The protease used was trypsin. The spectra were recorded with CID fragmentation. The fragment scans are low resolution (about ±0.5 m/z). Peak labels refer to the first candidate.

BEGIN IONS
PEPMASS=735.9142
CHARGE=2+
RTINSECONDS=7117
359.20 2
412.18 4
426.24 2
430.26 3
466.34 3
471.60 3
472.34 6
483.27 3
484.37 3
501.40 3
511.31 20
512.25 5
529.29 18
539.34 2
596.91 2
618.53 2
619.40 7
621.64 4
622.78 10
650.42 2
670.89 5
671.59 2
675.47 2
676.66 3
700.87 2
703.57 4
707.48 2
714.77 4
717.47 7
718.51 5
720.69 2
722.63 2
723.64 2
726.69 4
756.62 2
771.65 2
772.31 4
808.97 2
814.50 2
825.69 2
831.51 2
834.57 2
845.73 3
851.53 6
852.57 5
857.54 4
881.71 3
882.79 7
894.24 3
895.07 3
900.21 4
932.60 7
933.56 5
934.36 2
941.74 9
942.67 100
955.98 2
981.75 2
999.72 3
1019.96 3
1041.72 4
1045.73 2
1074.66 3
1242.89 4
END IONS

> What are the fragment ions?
[(359.20, "y3 +SSR[Label:13C(6)15N(4)]"), (472.34, "y4 +L"), (619.40, "y5 +F"), (942.67, "y8 +PIL"), (1041.72, "y9 +V"), (430.26, "b4"), (529.29, "b5 +V"), (852.57, "b8 +PIL"), (999.72, "b9 +F"), (412.18, "b4-H2O"), (511.31, "b5-H2O"), (834.57, "b8-H2O"), (501.40, "a5")]

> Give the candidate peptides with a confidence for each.
EVSNVPILFLSSR[Label:13C(6)15N(4)], probability 99%

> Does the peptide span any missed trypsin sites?
It has none.